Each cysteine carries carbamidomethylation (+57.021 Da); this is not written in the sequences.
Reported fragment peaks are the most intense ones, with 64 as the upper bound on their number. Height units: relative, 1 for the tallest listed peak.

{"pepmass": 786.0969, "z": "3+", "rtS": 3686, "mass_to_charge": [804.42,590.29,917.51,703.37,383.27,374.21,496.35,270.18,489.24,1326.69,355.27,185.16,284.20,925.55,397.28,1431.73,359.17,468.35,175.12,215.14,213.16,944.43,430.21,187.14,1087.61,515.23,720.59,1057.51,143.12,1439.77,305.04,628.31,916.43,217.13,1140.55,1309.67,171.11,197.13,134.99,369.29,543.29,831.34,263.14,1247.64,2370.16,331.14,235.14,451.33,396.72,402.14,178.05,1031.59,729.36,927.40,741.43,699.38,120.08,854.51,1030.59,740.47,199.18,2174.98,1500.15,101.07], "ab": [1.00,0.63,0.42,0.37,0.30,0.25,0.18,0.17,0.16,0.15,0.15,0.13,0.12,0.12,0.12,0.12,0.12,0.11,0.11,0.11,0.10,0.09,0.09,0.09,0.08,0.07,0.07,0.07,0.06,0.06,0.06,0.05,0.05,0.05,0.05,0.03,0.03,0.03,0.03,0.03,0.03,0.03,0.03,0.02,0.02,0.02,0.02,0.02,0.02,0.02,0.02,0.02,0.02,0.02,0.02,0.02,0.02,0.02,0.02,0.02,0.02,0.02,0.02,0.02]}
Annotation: y1 +R = 175.12, y3 +AQ = 374.21, y4 +D = 489.24, y5 +T = 590.29, y6 +L = 703.37, y7 +T = 804.42, y8 +I = 917.51, y9 +L = 1030.59, y10 +G = 1087.61, y11 +C = 1247.64, y13 +PS = 1431.73, b2 +VL = 213.16, b3 +G = 270.18, b4 +I = 383.27, b5 +L = 496.35, b7 +PF = 740.47, b8 +N = 854.51, b9 +A = 925.55, b13 = 1326.69, b14 +L = 1439.77, b13-NH3 = 1309.67, a2 = 185.16, a4 = 355.27, a5 = 468.35, int LG-CO = 143.12, int LG = 171.11, int IT-CO = 187.14, int IT-H2O = 197.13, int IT = 215.14, int LGI = 284.20, int CGL = 331.14, int PFN = 359.17, int LGIL = 397.28, int PSCG = 402.14, int PFNA = 430.21, int PSCGL = 515.23, int PSCGLI = 628.31, immonium Q = 101.07, immonium F = 120.08, y9 iso1 = 1031.59
Interpretation: VLGILPFNAPSCGLITLTDAQR [99%]
Formula: C105H174N28O31S
Mass error: +2.9 ppm
Intensity explained: 88%
Protein's organism: Homo sapiens
Residues the ladder does not order: V1-L2, P6-F7, P10-S11, A20-Q21

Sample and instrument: The sample derives from Homo sapiens. Conditions of this sample: strain: U2OS; material: cells; method: Q Exactive HF; fraction: F6. Proteins were subjected to digestion with trypsin. MS/MS fragmentation: HCD.